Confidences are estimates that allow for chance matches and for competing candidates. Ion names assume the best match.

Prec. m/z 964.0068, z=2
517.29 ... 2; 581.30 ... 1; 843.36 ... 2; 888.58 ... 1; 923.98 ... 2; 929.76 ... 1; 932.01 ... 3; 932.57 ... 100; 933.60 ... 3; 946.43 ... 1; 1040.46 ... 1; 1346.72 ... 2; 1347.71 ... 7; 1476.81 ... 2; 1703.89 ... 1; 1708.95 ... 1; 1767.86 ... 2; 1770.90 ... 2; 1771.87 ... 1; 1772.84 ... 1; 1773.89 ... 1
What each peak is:
- y4, 517.29
- b2, 581.30
- b6, 1040.46
Sequences that fit: {"[+304.2071]-M[+15.9949]EPQYAWLAQLTR": 0.90}
PTMs: a TMTpro tag on the N-terminus and oxidation on M1; Bonds covered: 3 of 12; Source protein: phosphoserine phosphatase (KY5_1405c, A0A291Q4J3); Observed mass: 1925.999 Da; Order not shown by the fragments: M1-E2, P3-A6, W7-A9, Q10-R13

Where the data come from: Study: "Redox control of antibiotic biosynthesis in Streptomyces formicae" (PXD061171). This one is from Streptomyces formicae. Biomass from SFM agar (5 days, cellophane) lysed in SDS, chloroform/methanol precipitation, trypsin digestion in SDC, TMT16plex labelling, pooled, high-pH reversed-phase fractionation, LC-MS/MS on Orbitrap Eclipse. Experimental condition: material: whole-cell biomass; medium: SFM agar; time: 5 days growth. Digested with trypsin. The peptide ions were fragmented by CID; the mass spectrometer was Orbitrap Eclipse. Fragment tolerance: 0.5 m/z.